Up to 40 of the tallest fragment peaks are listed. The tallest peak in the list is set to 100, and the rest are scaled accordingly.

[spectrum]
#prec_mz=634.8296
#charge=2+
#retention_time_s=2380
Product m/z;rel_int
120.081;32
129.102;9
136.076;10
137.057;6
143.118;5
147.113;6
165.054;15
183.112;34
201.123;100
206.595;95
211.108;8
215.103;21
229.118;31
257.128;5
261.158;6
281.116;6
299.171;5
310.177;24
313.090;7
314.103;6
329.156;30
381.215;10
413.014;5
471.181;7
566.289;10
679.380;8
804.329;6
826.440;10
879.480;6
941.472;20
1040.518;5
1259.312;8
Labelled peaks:
* 147.113 = y1 +K
* 310.177 = y2 +Y
* 381.215 = y3 +A
* 566.289 = y5 +NA
* 679.380 = y6 +L
* 826.440 = y7 +F
* 941.472 = y8 +D
* 229.118 = b2 +EV
* 129.102 = y1-H2O
* 211.108 = b2-H2O
* 201.123 = a2
* 215.103 = int. VD
* 261.158 = int. FL
* 299.171 = int. LNA
* 120.081 = imm(F)
* 136.076 = imm(Y)
Proposed peptides: {"EVVDFLNAAYK": 0.99}
PTMs: none; Elemental formula: C59H89N13O18; Error: -0.2 ppm; Share of listed intensity explained: 56%; Backbone bonds with an ion: 8 of 10; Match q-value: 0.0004; From protein: CRISPR system Cmr subunit Cmr2 (cmr2, Q8U1S6); Residues: 575-585

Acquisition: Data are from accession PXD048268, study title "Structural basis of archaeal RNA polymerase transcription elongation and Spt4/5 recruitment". The biological material was derived from Pyrococcus furiosus. Proteins were proteolysed with trypsin. What were the spectra measured on? Q Exactive HF.